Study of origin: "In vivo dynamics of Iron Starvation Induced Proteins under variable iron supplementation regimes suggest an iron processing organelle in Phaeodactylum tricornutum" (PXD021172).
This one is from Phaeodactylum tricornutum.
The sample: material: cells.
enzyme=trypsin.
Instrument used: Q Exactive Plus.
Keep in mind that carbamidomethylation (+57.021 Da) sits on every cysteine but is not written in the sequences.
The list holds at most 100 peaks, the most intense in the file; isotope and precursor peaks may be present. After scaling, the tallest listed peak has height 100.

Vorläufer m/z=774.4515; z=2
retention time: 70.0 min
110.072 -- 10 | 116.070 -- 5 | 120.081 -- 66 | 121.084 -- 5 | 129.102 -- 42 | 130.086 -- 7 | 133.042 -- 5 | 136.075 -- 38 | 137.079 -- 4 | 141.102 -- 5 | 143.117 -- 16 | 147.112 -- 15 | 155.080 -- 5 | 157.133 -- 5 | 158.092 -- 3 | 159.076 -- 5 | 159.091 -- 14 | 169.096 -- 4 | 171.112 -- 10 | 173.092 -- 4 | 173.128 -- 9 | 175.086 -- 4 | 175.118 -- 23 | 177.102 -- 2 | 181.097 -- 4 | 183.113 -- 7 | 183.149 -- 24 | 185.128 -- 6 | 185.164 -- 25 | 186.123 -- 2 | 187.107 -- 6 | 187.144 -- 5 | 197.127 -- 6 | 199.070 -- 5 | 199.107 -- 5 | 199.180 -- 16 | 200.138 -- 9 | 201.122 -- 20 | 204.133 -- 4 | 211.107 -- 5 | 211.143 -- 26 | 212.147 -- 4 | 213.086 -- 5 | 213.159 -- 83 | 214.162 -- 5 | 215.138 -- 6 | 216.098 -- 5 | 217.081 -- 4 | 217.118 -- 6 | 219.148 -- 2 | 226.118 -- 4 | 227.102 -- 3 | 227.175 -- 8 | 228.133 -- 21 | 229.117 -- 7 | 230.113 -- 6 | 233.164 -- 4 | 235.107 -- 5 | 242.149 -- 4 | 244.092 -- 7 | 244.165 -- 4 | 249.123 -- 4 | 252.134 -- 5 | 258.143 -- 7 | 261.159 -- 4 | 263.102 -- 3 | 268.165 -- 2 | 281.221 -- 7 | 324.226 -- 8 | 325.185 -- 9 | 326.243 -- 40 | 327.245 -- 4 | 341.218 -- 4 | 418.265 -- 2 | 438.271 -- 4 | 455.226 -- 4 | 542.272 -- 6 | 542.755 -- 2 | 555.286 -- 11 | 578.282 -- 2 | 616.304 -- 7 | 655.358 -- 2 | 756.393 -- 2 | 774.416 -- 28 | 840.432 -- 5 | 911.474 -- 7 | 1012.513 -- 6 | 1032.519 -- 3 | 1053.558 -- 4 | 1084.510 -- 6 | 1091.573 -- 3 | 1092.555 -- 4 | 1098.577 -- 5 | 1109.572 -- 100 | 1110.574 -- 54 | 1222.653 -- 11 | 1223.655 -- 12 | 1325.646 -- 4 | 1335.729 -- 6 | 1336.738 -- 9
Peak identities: 175.118 [y1 +R]; 542.272 [y4 +GYF]; 655.358 [y5 +L]; 840.432 [y7 +NA]; 911.474 [y8 +A]; 1012.513 [y9 +T]; 1109.572 [y10 +P]; 555.286 [y10 2+]; 1222.653 [y11 +I]; 1335.729 [y12 +I]; 213.159 [b2 +IV]; 326.243 [b3 +I]; 158.092 [y1-NH3]; 1091.573 [y10-H2O]; 1092.555 [y10-NH3]; 185.164 [a2]; 143.117 [int LG-CO]; 155.080 [int TA-H2O]; 157.133 [int AL-CO]; 171.112 [int LG]; 173.092 [int TA]; 181.097 [int PT-H2O]; 183.149 [int IP-CO]; 185.128 [int AL]; 199.107 [int PT]; 199.180 [int II-CO]; 211.143 [int IP]; 227.175 [int II]; 242.149 [int ALG]; 324.226 [int IIP]; 455.226 [int PTANA]; 120.081 [F immonium]; 136.075 [Y immonium]; 121.084 [F immonium isotope]; 137.079 [Y immonium isotope]; 212.147 [int IP isotope]; 214.162 [b2 isotope]; 327.245 [b3 isotope]; 1110.574 [y10 isotope]; 1223.655 [y11 isotope]; 1336.738 [y12 isotope]
Possible peptides:
  IVIIPTANALGYFR (high)
Modifications: none
Chemical formula: C74H118N18O18
Precursor mass error: +0.8 ppm
Bond coverage: 9 of 13
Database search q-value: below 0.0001
Stretches of unproven order: I1-V2, N8-A9, G11-F13